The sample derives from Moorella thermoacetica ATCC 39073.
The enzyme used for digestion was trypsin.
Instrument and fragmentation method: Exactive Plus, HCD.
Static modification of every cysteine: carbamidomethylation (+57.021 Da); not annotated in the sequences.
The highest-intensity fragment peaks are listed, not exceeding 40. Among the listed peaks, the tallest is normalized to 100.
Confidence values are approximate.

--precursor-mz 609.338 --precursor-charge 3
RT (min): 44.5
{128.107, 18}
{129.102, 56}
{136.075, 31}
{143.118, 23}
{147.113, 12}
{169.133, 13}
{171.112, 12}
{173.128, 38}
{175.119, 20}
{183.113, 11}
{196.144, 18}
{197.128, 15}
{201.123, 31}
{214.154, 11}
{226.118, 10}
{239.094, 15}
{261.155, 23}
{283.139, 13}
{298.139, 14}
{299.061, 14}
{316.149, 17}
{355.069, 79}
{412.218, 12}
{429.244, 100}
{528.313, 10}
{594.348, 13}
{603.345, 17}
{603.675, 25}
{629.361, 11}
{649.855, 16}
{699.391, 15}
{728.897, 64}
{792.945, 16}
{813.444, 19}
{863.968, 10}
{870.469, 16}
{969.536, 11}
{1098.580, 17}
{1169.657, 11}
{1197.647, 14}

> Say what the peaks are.
129.102 is y_1-H2O; 147.113 is y_1; 169.133 is internal-VP-CO; 173.128 is a_2; 183.113 is b_2-H2O; 197.128 is internal-VP; 201.123 is b_2; 261.155 is y_2; 283.139 is internal-PAN; 298.139 is b_3-H2O; 316.149 is b_3; 412.218 is y_4-NH3; 429.244 is y_4; 629.361 is y_6; 649.855 is b_12 2+; 699.391 is b_13 2+; 813.444 is y_15 2+; 863.968 is y_16 2+; 870.469 is b_8; 969.536 is b_9; 1098.580 is b_10; 1169.657 is a_11; 1197.647 is b_11

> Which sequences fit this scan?
VTDLVGREVEVTVPANK [0.99]

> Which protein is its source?
Periplasmic binding protein (Moth_1466, Q2RIG3), residues 37 to 53.

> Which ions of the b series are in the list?
b2, b3, b8, b9, b10, b11, b12 and b13.